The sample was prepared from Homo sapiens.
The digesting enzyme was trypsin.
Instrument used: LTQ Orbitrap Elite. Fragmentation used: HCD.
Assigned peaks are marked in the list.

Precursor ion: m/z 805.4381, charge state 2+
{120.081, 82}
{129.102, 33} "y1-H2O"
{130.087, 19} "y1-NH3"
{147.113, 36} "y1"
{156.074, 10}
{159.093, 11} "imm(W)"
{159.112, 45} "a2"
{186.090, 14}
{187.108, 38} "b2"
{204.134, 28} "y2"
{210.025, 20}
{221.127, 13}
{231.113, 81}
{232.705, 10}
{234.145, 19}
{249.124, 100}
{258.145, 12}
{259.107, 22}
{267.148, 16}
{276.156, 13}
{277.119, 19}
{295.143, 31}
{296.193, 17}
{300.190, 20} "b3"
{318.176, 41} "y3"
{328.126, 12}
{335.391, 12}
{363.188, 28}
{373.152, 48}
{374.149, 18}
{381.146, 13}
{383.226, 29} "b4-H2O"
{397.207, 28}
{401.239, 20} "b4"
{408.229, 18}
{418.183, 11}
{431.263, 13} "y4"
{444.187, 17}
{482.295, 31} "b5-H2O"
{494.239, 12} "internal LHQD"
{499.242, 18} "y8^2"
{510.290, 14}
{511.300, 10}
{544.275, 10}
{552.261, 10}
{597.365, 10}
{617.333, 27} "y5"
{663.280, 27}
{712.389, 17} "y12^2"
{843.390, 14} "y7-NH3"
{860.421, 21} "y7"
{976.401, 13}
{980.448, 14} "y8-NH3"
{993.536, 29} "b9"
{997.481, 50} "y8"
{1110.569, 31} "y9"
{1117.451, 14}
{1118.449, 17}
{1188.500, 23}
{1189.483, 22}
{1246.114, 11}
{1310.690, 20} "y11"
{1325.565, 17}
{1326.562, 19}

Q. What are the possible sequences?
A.
- SVLTVLHQDWLNGK (very high)